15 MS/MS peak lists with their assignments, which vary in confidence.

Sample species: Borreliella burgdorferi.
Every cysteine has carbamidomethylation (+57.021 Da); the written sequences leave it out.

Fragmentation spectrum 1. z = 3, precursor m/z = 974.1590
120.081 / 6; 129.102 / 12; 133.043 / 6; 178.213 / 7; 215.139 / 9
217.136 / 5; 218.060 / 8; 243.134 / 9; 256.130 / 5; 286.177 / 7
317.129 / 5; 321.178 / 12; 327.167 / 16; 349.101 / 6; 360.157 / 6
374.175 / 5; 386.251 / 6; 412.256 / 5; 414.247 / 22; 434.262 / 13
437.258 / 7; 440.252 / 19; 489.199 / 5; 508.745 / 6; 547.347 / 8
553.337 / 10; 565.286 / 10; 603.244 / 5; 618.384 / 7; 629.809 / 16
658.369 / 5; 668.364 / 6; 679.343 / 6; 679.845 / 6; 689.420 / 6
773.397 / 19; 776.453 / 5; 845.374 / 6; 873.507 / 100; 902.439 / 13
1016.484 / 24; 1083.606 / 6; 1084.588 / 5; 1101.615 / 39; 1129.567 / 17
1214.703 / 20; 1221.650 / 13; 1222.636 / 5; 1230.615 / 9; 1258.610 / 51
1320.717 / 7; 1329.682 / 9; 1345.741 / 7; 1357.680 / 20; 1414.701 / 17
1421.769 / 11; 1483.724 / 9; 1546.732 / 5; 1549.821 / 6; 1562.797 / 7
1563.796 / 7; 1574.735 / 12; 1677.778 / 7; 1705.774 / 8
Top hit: SRGLPFDENLEVGCMIEVPSAALISSK picked at isotope +1
Certainty: 99%
Matched intensity: 89%
Peak annotations: 120.081 imm F, 129.102 y(1)-H2O, 133.043 imm C(cam), 215.139 internal LE-CO, 218.060 internal GC, 243.134 internal LE, 256.130 internal PSA, 317.129 internal VGC, 321.178 y(3), 327.167 internal PSAA, 349.101 internal GCM, 360.157 internal PFD, 374.175 internal MIE, 386.251 a(4), 414.247 b(4), 434.262 y(4), 437.258 y(9)^2+, 440.252 internal PSAAL, 489.199 internal PFDE, 508.745 b(9)^2+, 547.347 y(5), 553.337 internal PSAALI, 565.286 b(10)^2+, 603.244 internal PFDEN, 618.384 y(6), 629.809 b(11)^2+, 658.369 b(6), 679.343 b(12)^2+, 679.845 b(12)^2+ isotope, 689.420 y(7), 773.397 b(7), 776.453 y(8), 873.507 y(9), 902.439 b(8), 1016.484 b(9), 1083.606 y(11)-H2O, 1084.588 y(11)-NH3, 1101.615 y(11), 1129.567 b(10), 1214.703 y(12), 1230.615 a(11), 1258.610 b(11), 1329.682 a(12), 1345.741 y(13), 1357.680 b(12), 1414.701 b(13), 1546.732 a(14), 1562.797 y(15), 1563.796 y(15) isotope, 1574.735 b(14), 1677.778 a(15), 1705.774 b(15)

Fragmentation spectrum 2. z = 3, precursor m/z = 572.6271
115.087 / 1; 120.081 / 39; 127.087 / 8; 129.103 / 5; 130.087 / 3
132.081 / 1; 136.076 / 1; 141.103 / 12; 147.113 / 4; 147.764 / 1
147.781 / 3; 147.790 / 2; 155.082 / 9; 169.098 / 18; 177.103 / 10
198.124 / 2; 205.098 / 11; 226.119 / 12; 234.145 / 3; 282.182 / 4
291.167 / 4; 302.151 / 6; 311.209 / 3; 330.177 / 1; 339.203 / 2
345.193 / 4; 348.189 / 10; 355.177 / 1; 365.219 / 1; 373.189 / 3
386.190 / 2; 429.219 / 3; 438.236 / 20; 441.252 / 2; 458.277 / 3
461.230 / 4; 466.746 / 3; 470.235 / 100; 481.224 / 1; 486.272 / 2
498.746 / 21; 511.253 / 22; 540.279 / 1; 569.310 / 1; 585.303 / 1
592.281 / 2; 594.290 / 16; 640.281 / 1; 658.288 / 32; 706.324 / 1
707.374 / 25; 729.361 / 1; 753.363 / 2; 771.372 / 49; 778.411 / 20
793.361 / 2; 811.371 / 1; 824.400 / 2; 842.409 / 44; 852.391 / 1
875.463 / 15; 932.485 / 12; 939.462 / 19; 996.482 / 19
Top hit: ERGARFGPALM(+15.99)YGGSK picked at isotope +3
Certainty: 99%
Matched intensity: 94%
Peak annotations: 120.081 imm F, 127.087 internal GP-CO, 129.103 y(1)-H2O, 130.087 y(1)-NH3, 136.076 imm Y, 141.103 internal PA-CO, 147.113 y(1), 155.082 internal GP, 169.098 internal PA, 177.103 internal FG-CO, 205.098 internal FG, 226.119 internal GPA, 234.145 y(2), 282.182 internal PAL, 291.167 y(3), 302.151 internal FGP, 330.177 y(4)-H2O, 339.203 internal GPAL, 348.189 y(4), 373.189 internal FGPA, 386.190 y(7)^2+, 429.219 internal PALM(+15.99), 438.236 y(9)-CH4SO^2+, 461.230 y(9)-H2O^2+, 466.746 y(10)-CH4SO^2+, 470.235 y(9)^2+, 498.746 y(10)^2+, 511.253 y(5), 592.281 internal PALM(+15.99)Y, 594.290 y(6)-CH4SO, 640.281 y(6)-H2O, 658.288 y(6), 707.374 y(7)-CH4SO, 753.363 y(7)-H2O, 771.372 y(7), 778.411 y(8)-CH4SO, 824.400 y(8)-H2O, 842.409 y(8), 875.463 y(9)-CH4SO, 932.485 y(10)-CH4SO, 939.462 y(9), 996.482 y(10)

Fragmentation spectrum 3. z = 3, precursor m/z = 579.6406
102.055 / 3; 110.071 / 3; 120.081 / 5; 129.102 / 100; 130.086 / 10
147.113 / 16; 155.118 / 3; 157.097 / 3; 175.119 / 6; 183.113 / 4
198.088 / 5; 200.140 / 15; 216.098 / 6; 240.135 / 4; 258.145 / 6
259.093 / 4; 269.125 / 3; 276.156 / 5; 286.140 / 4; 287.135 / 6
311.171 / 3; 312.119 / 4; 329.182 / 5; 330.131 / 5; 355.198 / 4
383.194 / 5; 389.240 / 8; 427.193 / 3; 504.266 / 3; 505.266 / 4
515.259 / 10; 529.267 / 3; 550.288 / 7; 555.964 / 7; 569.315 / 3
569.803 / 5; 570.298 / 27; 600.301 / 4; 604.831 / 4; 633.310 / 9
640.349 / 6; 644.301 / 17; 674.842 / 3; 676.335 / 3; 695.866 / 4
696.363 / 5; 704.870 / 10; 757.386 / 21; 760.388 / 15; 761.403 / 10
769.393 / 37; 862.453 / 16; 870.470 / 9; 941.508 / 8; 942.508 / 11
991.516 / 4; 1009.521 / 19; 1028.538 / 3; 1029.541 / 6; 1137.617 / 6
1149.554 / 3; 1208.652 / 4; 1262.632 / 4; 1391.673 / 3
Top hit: unassigned

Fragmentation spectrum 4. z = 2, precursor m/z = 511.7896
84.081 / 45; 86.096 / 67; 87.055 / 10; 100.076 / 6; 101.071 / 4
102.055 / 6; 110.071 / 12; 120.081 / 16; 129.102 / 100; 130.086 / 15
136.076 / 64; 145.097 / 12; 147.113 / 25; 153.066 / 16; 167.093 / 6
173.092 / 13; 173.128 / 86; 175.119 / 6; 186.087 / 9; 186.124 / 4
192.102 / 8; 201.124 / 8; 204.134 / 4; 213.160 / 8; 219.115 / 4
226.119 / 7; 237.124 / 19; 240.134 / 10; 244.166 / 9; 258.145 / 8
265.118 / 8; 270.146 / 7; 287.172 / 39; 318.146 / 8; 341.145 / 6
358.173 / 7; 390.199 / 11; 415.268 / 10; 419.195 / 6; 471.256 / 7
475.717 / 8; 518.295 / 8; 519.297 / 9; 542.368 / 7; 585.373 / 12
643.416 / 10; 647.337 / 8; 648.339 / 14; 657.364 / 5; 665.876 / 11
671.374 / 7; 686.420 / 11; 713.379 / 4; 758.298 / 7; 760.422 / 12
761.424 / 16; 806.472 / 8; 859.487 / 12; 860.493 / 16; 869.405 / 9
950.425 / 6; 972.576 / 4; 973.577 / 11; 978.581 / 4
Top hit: none found

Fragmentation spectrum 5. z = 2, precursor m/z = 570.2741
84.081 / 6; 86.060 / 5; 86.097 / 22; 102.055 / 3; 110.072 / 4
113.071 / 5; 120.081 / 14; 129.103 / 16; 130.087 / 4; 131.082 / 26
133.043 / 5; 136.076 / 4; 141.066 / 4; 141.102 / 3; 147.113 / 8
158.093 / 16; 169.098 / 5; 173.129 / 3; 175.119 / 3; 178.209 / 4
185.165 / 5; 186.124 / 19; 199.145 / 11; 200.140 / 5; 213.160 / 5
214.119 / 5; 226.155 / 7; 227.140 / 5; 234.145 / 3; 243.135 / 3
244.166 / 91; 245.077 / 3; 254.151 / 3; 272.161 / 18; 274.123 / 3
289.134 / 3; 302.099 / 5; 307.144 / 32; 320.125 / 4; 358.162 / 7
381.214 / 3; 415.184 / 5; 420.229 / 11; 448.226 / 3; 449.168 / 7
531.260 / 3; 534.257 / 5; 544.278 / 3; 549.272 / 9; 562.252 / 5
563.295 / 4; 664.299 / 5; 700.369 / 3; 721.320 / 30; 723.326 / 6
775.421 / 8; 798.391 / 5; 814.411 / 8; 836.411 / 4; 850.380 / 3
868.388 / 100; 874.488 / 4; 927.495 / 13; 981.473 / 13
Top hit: not identified

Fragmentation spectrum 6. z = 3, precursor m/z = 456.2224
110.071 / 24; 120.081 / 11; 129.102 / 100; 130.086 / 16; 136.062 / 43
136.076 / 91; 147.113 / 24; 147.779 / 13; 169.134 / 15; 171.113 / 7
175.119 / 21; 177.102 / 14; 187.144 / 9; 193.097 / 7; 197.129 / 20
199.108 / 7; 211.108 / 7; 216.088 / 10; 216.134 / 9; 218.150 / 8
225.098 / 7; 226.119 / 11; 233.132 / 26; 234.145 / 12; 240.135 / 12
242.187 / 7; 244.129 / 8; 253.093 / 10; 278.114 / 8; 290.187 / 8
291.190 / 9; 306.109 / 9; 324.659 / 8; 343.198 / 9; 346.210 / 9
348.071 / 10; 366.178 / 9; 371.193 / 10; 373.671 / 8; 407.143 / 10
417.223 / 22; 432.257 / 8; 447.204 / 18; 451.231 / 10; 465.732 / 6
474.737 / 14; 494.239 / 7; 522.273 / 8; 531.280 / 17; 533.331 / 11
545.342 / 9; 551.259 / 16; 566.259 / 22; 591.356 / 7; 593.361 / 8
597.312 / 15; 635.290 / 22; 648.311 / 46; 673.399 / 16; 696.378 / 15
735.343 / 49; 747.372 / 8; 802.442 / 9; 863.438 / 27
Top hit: no peptide assigned

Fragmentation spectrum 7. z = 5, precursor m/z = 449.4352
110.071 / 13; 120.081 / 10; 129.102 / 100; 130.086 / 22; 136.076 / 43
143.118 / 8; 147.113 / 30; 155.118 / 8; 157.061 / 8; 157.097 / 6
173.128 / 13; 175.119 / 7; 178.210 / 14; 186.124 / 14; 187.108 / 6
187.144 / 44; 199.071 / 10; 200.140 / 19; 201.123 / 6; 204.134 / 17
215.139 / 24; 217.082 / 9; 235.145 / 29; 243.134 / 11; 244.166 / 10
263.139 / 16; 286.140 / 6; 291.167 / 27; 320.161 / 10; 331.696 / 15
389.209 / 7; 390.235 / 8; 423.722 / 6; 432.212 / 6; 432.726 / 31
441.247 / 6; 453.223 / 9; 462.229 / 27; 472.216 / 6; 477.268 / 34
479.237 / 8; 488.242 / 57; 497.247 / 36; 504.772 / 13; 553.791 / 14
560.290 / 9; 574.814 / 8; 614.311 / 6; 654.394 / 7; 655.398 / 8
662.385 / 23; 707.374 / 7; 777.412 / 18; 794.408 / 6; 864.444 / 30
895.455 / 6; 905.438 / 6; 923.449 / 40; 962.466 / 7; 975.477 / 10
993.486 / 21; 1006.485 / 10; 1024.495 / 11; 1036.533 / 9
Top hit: no confident match

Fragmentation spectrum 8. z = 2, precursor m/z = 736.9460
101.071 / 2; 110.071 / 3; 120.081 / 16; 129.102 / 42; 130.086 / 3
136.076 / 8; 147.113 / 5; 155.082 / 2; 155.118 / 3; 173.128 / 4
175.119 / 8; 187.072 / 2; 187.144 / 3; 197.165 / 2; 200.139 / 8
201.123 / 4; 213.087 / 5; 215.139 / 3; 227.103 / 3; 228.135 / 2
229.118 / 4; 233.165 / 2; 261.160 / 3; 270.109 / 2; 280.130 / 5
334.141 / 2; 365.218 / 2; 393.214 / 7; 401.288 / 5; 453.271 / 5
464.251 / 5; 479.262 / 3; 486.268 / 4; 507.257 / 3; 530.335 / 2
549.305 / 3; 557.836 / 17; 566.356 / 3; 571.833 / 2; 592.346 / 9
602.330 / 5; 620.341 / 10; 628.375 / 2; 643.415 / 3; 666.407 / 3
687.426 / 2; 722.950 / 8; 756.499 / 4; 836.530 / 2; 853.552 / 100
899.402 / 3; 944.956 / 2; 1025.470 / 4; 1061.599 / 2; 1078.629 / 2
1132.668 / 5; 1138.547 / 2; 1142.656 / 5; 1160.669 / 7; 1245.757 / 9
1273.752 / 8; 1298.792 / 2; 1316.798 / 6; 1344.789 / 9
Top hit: no confident match

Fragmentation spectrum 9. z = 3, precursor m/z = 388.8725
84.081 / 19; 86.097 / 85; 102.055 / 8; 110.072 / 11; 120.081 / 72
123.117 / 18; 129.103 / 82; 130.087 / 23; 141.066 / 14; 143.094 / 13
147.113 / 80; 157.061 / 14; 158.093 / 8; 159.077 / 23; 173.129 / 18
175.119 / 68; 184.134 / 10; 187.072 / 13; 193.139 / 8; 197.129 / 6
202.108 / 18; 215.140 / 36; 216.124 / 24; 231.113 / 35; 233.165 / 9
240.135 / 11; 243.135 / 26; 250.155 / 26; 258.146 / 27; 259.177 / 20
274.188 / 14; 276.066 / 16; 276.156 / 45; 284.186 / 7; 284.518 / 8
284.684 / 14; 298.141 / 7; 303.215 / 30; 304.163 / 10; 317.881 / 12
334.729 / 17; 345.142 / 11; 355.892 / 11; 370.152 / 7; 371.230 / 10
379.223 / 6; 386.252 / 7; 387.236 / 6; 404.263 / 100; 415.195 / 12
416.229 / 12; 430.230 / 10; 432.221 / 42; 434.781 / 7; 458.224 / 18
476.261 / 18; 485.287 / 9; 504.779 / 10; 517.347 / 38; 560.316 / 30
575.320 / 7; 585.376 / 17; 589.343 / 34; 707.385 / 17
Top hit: (+42.01)-NTSLFKQER
Certainty: 99%
Precursor mass error: +1.9 ppm; Matched intensity: 30%
Peak annotations: 84.081 imm K-NH3, 86.097 imm L/I, 102.055 imm E, 120.081 imm F, 157.061 b(1), 158.093 y(1)-NH3, 175.119 y(1), 304.163 y(2), 345.142 b(3), 415.195 y(3)-NH3, 430.230 a(4), 432.221 y(3), 458.224 b(4), 504.779 y(8)^2+, 560.316 y(4), 707.385 y(5)

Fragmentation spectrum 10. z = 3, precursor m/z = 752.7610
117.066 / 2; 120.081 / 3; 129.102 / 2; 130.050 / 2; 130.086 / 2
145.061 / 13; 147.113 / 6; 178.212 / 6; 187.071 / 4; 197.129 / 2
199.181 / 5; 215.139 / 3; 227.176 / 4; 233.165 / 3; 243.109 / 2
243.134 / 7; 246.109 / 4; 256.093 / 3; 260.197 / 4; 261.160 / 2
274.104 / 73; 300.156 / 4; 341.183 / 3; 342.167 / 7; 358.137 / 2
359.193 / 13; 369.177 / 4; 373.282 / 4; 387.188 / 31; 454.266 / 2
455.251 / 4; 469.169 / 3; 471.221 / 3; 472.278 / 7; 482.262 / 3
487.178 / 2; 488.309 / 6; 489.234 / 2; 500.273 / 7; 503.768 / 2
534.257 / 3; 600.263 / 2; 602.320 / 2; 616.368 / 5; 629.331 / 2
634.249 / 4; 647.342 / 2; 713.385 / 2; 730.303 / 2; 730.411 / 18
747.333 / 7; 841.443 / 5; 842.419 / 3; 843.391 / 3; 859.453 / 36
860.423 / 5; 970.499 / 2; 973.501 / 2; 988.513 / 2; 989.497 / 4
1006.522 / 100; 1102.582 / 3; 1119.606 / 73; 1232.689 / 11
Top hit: no reliable match

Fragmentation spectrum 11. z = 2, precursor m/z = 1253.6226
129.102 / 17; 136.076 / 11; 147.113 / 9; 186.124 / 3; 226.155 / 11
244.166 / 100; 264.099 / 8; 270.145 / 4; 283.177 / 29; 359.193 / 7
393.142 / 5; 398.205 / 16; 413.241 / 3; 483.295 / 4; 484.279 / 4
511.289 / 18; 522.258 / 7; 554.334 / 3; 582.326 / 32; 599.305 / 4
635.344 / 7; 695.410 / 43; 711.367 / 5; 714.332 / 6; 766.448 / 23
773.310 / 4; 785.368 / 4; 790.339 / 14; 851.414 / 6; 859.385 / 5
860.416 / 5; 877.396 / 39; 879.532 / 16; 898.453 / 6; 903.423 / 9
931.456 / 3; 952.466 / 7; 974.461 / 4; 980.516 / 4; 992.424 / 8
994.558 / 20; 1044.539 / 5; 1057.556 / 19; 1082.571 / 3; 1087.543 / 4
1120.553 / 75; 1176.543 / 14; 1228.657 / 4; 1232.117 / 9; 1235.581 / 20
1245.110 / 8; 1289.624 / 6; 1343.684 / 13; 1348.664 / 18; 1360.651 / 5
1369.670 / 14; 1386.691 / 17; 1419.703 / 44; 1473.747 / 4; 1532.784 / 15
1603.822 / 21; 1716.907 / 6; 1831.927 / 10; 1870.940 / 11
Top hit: (+42.01)-GYEPGKDIAIALDPATSELYDPK picked at isotope +1
Certainty: 99%
Matched intensity: 60%
Peak annotations: 129.102 y(1)-H2O, 136.076 imm Y, 147.113 y(1), 186.124 internal GK, 226.155 y(2)-H2O, 244.166 y(2), 270.145 internal PAT, 283.177 internal PGK, 359.193 y(3), 398.205 internal PGKD, 413.241 internal DIAI, 511.289 internal PGKDI, 522.258 y(4), 582.326 internal PGKDIA, 599.305 internal PATSEL, 635.344 y(5), 851.414 y(7), 952.466 y(8), 980.516 y(18)^2+, 1057.556 y(20)^2+, 1120.553 y(10), 1235.581 y(11), 1348.664 y(12), 1419.703 y(13), 1532.784 y(14), 1603.822 y(15), 1716.907 y(16), 1831.927 y(17)

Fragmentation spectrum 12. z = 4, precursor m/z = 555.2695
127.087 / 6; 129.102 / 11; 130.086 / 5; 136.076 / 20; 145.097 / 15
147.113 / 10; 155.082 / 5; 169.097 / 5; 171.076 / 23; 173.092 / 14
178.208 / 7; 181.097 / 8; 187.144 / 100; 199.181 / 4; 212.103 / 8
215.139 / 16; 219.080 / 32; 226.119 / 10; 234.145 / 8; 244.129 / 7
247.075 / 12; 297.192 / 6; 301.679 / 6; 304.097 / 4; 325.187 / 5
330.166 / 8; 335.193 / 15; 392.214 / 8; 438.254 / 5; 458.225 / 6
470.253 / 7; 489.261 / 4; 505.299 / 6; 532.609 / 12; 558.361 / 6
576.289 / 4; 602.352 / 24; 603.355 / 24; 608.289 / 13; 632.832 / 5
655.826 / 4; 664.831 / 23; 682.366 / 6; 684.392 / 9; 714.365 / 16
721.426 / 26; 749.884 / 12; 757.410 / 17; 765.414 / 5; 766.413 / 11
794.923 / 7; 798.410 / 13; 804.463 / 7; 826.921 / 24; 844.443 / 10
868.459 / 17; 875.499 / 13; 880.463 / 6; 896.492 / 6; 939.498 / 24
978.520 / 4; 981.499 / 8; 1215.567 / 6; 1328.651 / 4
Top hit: no confident match

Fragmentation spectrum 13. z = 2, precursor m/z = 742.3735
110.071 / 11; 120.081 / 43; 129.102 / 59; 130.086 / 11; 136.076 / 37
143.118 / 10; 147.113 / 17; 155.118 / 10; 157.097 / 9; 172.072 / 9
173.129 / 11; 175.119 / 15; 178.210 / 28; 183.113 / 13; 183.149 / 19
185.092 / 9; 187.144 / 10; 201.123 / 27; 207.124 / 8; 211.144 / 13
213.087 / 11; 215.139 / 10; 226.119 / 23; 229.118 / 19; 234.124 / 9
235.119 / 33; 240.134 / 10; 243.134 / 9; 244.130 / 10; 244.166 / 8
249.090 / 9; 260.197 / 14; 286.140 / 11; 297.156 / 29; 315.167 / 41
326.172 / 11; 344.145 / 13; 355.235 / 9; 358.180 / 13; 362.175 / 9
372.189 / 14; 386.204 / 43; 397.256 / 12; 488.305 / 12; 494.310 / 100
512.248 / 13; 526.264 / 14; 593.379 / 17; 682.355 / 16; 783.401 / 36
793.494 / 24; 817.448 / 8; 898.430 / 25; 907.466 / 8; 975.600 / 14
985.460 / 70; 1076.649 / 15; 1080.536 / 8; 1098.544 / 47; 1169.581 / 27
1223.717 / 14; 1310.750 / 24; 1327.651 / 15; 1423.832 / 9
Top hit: (+42.01)-ISAALSDTGVTYSR picked at isotope +1
Certainty: 90%
Matched intensity: 26%
Peak annotations: 136.076 imm Y, 175.119 y(1), 215.139 a(2), 243.134 b(2), 526.264 y(4), 682.355 y(6), 783.401 y(7), 898.430 y(8), 985.460 y(9), 1080.536 y(10)-H2O, 1098.544 y(10), 1169.581 y(11), 1327.651 y(13)

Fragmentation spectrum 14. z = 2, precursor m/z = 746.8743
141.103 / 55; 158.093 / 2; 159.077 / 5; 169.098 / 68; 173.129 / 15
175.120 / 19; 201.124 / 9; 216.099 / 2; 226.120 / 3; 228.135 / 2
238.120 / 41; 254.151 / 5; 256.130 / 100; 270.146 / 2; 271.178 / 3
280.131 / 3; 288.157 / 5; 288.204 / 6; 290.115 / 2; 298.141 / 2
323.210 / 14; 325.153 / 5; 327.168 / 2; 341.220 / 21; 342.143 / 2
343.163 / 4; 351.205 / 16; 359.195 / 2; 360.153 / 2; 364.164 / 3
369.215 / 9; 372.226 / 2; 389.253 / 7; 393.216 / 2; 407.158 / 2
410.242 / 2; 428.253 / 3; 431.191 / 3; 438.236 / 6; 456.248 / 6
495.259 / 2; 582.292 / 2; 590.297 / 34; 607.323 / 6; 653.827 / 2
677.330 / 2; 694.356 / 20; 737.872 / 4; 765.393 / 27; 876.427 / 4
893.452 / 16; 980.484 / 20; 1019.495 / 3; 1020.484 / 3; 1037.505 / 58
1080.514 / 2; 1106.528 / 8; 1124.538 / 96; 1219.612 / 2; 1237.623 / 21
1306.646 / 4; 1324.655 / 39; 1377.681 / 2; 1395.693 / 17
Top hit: unknown

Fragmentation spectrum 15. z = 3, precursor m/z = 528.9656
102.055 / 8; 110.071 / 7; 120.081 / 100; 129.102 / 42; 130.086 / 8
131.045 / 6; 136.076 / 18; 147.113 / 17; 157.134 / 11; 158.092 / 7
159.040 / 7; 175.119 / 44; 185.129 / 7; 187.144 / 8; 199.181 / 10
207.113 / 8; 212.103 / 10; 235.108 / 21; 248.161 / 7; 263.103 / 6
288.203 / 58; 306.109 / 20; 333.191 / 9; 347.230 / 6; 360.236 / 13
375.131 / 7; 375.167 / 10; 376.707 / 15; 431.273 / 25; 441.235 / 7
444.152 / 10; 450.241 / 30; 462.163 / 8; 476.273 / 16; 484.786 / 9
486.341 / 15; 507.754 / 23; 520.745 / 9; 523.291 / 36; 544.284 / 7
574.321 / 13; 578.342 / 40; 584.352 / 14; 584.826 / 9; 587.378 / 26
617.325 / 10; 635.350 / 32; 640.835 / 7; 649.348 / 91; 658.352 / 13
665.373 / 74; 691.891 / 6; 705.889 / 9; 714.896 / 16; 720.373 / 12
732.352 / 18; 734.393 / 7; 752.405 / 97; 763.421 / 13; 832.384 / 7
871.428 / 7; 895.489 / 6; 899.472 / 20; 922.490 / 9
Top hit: unidentified